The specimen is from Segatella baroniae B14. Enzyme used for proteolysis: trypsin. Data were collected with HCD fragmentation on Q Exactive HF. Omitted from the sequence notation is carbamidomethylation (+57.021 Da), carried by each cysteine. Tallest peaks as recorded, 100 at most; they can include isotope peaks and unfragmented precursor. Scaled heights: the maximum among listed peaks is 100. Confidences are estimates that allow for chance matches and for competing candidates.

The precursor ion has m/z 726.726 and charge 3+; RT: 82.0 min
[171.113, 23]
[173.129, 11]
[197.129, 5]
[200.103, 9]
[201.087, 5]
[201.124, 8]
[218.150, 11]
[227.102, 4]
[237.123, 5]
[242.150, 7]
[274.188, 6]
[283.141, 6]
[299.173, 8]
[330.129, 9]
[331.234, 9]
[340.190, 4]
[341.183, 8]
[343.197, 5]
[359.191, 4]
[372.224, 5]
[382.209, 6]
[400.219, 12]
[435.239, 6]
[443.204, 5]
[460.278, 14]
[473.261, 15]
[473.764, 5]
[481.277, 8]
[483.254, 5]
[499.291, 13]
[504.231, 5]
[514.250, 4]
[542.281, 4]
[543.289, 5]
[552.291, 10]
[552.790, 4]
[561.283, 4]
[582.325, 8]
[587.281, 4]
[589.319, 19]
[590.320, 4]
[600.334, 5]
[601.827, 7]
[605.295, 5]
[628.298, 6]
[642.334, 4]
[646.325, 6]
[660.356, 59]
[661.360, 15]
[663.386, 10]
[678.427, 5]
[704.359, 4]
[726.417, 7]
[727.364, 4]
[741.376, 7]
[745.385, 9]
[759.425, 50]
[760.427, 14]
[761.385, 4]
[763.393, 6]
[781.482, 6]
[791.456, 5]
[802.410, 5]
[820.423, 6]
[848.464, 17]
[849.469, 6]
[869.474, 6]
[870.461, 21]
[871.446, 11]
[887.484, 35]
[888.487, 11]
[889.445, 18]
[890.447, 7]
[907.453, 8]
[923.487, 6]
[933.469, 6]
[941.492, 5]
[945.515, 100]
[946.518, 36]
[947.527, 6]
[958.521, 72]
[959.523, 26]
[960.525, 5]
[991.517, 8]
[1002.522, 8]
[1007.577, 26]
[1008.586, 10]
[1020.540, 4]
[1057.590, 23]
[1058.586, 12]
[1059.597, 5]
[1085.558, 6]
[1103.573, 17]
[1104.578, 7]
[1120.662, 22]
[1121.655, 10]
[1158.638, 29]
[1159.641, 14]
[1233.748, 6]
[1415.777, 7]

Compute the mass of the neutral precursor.
(m/z − 1.00728) × 3 = 2177.156 Da.

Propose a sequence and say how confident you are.
VAATGVTYGSITVAQVAEELAK
Probability correct: 99%

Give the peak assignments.
| m/z | ion |
|---|---|
| 171.113 | b2 |
| 200.103 | int. AQ |
| 201.087 | int. AE |
| 201.124 | y2-NH3 |
| 218.150 | y2 |
| 242.150 | b3 |
| 299.173 | int. VAQ |
| 330.129 | int. AEE |
| 331.234 | y3 |
| 343.197 | b4 |
| 359.191 | int. TGVT |
| 372.224 | a5 |
| 382.209 | b5-H2O |
| 400.219 | b5 |
| 435.239 | y8-H2O++ |
| 460.278 | y4 |
| 481.277 | b6-H2O |
| 499.291 | b6 |
| 582.325 | b7-H2O |
| 589.319 | y5 |
| 590.320 | y5 iso1 |
| 600.334 | b7 |
| 660.356 | y6 |
| 661.360 | y6 iso1 |
| 745.385 | b8-H2O |
| 759.425 | y7 |
| 760.427 | y7 iso1 |
| 763.393 | b8 |
| 802.410 | b9-H2O |
| 820.423 | b9 |
| 869.474 | y8-H2O |
| 870.461 | y8-NH3 |
| 887.484 | y8 |
| 888.487 | y8 iso1 |
| 889.445 | b10-H2O |
| 890.447 | b10-H2O iso1 |
| 907.453 | b10 |
| 941.492 | y9-NH3 |
| 958.521 | y9 |
| 959.523 | y9 iso1 |
| 960.525 | y9 iso2 |
| 1002.522 | b11-H2O |
| 1020.540 | b11 |
| 1057.590 | y10 |
| 1058.586 | y10 iso1 |
| 1059.597 | y10 iso2 |
| 1103.573 | b12-H2O |
| 1104.578 | b12-H2O iso1 |
| 1158.638 | y11 |
| 1159.641 | y11 iso1 |
| 1415.777 | y14 |
Probably mixed in: LTDLKPLPEIIPGQFLEVR, charge 3, m/z 726.76; its peaks: y2 274.188, y5 663.386, b7 781.482, y7 848.464, y8 945.515, b9 1007.577, b10 1120.662, b11 1233.748